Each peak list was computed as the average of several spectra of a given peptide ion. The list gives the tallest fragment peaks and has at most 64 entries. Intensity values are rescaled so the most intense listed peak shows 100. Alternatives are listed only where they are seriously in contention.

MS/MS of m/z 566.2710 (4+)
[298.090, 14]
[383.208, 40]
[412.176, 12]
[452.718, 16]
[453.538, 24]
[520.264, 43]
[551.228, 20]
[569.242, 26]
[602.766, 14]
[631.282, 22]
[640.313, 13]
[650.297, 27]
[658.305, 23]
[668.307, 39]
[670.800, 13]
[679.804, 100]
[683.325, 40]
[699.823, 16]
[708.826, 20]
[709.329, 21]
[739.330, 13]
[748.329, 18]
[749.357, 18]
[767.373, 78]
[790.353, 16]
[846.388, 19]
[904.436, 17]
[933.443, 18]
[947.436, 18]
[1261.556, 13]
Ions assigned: b2 298.090, y3 383.208, internal-PGGAE 412.176, b8++ 452.718, y12+++ 453.538, y4 520.264, b5-H2O 551.228, b5 569.242, y10++ 602.766, y11++ 631.282, a6 640.313, b6-H2O 650.297, b13++ 658.305, b6 668.307, y12-H2O++ 670.800, y12++ 679.804, y5 683.325, b14-H2O++ 699.823, b14++ 708.826, b14++ M+1 709.329, y13-H2O++ 739.330, y13++ 748.329, b7-H2O 749.357, b7 767.373, b15++ 790.353, y6 846.388, b8 904.436, y17++ 933.443, y7 947.436, y11 1261.556
Hits:
  HC(+57.02)VATVVHPGGAETYYHHAR: confident, 99%
PTMs: carbamidomethylation on C2
Chemical formula: C99H144N32O28S
Calculated mass: 2261.0549 Da
Share of listed intensity explained: 100%
Stretches of unproven order: H1-C2, A4-T5, G11-E13, H18-R20

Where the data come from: Sample origin: Zea mays. The experiment used CID for fragmentation.